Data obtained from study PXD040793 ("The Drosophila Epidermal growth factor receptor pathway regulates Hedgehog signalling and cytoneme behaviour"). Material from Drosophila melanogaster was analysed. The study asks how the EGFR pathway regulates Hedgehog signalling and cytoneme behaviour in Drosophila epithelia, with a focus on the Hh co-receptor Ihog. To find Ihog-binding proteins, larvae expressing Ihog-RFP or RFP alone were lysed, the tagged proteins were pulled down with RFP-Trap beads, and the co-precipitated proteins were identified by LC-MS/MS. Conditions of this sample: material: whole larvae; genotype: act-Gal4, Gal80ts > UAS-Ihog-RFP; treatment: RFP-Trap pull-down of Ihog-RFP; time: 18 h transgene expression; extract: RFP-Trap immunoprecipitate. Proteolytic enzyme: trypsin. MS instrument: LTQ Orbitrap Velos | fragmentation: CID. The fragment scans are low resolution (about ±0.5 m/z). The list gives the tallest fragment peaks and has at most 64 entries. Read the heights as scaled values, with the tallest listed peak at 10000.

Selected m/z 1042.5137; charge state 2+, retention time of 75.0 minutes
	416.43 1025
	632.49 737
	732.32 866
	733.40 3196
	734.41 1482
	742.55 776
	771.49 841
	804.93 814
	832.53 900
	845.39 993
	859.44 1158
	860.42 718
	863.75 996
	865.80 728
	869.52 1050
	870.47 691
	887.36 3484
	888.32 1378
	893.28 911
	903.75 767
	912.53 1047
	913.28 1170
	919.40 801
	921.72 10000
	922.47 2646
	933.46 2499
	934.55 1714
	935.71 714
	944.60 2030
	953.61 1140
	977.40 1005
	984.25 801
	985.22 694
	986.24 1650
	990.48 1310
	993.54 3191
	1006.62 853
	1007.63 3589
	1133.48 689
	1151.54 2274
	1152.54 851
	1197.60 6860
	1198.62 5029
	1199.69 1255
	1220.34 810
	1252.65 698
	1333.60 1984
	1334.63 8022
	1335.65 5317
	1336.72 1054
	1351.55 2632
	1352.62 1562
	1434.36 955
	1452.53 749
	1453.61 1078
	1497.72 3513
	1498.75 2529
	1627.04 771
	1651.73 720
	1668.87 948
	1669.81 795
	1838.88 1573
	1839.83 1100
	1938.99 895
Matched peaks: 416.43 = y4 | 632.49 = y6 | 733.40 = y7 | 832.53 = y8 | 933.46 = y9 | 1197.60 = y11 | 1334.63 = y12 | 1497.72 = y13 | 921.72 = y17^2 | 986.24 = y18^2 | 887.36 = b8 | 1151.54 = b10 | 1252.65 = b11 | 1351.55 = b12 | 1452.53 = b13 | 1838.88 = b17 | 804.93 = y14-H2O^2 | 912.53 = y17-H2O^2 | 732.32 = b7-H2O | 1133.48 = b10-H2O | 1333.60 = b12-H2O | 1651.73 = b15-NH3 | 859.44 = a8 | 734.41 = y7 isotope | 888.32 = b8 isotope | 934.55 = y9 isotope | 1152.54 = b10 isotope | 1198.62 = y11 isotope | 1335.65 = y12 isotope | 1352.62 = b12 isotope | 1498.75 = y13 isotope | 1839.83 = b17 isotope
Leading candidate: IEGGTEYHYTTVTSEGIVK
P(correct): 0.99
PTMs: none
Formula: C92H142N22O33
Theoretical neutral mass: 2083.0110 Da
Precursor mass error: +0.9 ppm
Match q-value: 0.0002
Observed mass: 2083.013 Da
Stretches of unproven order: G3-E6, Y9-T10, S14-E15, G16-I17, V18-K19